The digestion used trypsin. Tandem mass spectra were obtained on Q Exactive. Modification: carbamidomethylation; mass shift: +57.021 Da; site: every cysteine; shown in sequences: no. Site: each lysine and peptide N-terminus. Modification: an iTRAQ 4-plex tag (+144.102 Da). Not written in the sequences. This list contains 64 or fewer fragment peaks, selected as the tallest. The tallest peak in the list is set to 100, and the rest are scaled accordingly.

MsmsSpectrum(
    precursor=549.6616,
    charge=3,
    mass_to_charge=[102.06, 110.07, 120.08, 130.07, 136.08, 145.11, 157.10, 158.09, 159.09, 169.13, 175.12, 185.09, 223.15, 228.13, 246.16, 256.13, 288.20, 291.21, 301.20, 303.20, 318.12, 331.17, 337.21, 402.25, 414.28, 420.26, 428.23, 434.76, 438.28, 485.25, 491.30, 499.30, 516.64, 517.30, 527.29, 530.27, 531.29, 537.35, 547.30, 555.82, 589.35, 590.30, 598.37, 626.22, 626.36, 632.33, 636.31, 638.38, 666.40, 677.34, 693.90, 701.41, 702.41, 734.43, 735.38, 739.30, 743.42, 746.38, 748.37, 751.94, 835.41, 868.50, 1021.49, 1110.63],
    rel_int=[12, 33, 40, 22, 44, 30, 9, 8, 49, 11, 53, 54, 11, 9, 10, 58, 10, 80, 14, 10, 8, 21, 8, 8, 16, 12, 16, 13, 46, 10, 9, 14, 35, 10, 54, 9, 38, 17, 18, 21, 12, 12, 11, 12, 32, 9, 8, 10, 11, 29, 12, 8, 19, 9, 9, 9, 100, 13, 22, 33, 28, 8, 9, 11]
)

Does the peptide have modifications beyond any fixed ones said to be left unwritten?
No modifications to list.

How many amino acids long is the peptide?
It has 11 residues.

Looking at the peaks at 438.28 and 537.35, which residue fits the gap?
The gap equals 99.07 and corresponds to valine (V), which has a residue mass of 99.07.

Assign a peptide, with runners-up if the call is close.
VLRPEELEVFK
Conf.: near certain

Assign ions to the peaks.
y1 291.21 | y2 438.28 | y3 537.35 | y4 666.40 | y10++ 702.41 | b6 868.50 | b6++ 434.76 | b7++ 491.30 | b8 1110.63 | b8++ 555.82 | b8-NH3++ 547.30 | immonium E 102.06 | immonium F 120.08 | whole tag 145.11

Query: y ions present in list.
y1, y2, y3, y4 and y10.

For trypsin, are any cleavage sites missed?
No missed cleavages.

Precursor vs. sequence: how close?
Expected m/z 549.6622; deviation -1.0 ppm.